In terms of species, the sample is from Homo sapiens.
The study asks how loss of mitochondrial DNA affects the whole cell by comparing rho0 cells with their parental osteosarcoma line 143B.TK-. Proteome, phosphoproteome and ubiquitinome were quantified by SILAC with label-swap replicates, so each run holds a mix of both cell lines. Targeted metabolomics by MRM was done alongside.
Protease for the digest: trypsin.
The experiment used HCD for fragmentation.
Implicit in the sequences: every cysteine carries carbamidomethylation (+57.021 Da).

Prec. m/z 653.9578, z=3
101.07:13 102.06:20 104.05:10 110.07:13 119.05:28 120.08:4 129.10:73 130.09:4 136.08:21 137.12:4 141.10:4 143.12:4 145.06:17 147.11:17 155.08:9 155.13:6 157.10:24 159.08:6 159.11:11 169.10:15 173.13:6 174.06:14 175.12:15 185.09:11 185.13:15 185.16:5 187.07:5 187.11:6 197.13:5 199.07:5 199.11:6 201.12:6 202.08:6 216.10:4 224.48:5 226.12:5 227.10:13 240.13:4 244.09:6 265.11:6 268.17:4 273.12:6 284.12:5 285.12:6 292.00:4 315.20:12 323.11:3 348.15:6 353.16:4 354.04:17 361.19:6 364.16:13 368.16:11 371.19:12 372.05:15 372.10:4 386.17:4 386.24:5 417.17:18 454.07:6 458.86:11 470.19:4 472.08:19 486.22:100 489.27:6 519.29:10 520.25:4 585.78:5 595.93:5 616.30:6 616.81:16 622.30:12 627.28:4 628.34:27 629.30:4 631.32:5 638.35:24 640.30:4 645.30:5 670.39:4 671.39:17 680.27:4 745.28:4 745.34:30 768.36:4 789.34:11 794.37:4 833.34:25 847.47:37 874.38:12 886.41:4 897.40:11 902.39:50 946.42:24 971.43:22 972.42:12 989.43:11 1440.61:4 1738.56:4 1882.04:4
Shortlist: {"(+43.01)-LPEHPEGGEPEDDEAPAK": 0.99}
Modified residues: carbamylation on the N-terminus | Elemental formula: C82H122N22O34 | Error: +1.1 ppm | Bonds covered: 9 of 17 | Organism: Homo sapiens | Order not fixed by the main ion series: P2-E3, P5-E9, D12-E14, P16-A17
Matched peaks:
- y9++, 486.22
- a1, 129.10
- y17++, 902.39
- y7, 745.34
- b1, 157.10
- y9, 971.43
- imm. E, 102.06
- y1, 147.11
- int(PEH), 364.16
- imm. H, 110.07
- y3, 315.20
- y8, 874.38
- b9, 989.43
- y15++, 789.34
- y2-NH3, 201.12
- int(EGG), 244.09
- y4, 386.24
- int(PEG), 284.12
- int(PEGGE), 470.19
- b4, 520.25
- int(APA), 240.13
- y14, 1440.61
- y1-NH3, 130.09